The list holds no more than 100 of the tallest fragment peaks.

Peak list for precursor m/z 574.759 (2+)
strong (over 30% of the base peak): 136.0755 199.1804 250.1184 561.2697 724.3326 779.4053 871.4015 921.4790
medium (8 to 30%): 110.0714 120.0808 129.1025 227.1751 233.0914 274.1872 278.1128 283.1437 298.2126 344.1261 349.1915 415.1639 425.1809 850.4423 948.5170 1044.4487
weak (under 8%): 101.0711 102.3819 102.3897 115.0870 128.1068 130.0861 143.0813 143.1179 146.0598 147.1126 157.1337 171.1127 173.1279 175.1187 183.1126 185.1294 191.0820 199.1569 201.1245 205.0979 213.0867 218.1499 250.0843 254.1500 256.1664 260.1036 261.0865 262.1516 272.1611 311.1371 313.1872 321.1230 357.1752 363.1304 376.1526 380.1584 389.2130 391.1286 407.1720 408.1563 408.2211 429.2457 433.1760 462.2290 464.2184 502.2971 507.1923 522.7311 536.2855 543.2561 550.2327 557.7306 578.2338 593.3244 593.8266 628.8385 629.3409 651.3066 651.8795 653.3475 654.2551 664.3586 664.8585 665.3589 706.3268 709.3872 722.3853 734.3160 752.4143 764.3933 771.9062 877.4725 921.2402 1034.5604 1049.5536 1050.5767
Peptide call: NYFYPDMAK, 0.99
Modifications: none
Molecular formula: C54H73N11O15S
Calculated mass: 1147.5008 Da
Share of listed intensity explained: 43%
Bonds covered: 7 of 8
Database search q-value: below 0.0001
Peak annotations: 147.11 (y1) | 218.15 (y2) | 349.19 (y3) | 464.22 (y4) | 561.27 (y5) | 724.33 (y6) | 871.40 (y7) | 278.11 (b2) | 425.18 (b3) | 129.10 (y1-H2O) | 130.09 (y1-NH3) | 201.12 (y2-NH3) | 543.26 (y5-H2O) | 706.33 (y6-H2O) | 260.10 (b2-H2O) | 261.09 (b2-NH3) | 407.17 (b3-H2O) | 408.16 (b3-NH3) | 250.12 (a2) | 344.13 (internal PDM) | 376.15 (internal YPD) | 415.16 (internal PDMA) | 507.19 (internal YPDM) | 120.08 (imm F) | 136.08 (imm Y)
Probable co-eluting peptide: IIAAGGYIDVR, charge 2, m/z 574.33; its peaks: 175.12 (y1) | 227.18 (b2) | 274.19 (y2) | 298.21 (b3) | 389.21 (y3) | 502.30 (y4) | 665.36 (y5) | 722.39 (y6) | 779.41 (y7) | 850.44 (y8) | 921.48 (y9) | 1034.56 (y10)

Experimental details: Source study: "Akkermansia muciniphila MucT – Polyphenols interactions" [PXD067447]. Origin (species): Akkermansia muciniphila ATCC BAA-835. Cleaved with trypsin. Measured on Orbitrap Exploris 480 (HCD).